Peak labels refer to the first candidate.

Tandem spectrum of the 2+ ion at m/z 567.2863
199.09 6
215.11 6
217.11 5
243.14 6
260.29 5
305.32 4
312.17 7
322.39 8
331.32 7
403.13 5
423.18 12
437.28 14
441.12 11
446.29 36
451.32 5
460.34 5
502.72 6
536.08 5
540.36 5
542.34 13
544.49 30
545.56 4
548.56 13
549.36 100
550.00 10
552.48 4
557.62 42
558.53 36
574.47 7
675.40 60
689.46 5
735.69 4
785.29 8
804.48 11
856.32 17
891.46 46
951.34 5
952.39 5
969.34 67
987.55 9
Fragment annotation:
- 675.40: y6
- 891.46: y8
- 446.29: y8++
- 856.32: b8-H2O
- 437.28: y8-H2O++
- 542.34: b5-H2O
- 804.48: y7
- 441.12: b4-H2O
- 987.55: b9
- 785.29: b7-H2O
- 312.17: b3-H2O
- 574.47: y5
- 331.32: y3
- 215.11: a2
- 460.34: y4
- 260.29: y2
Possible sequences:
1) EISETNEAIK (confidence 99%)
Modified residues: none | Formula: C47H80N12O20 | Precursor error: -2.8 ppm | Intensity explained: 40% | Bond coverage: 8 of 9 | Neutral mass: 1132.558 Da

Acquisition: Sampled organism(s): Bacteroides thetaiotaomicron. Sample details: strain: 3731. Proteins were cut into peptides with trypsin. Mass spectrometer LTQ Orbitrap Classic, fragmentation CID. MS2 resolution: low (0.5 m/z tolerance).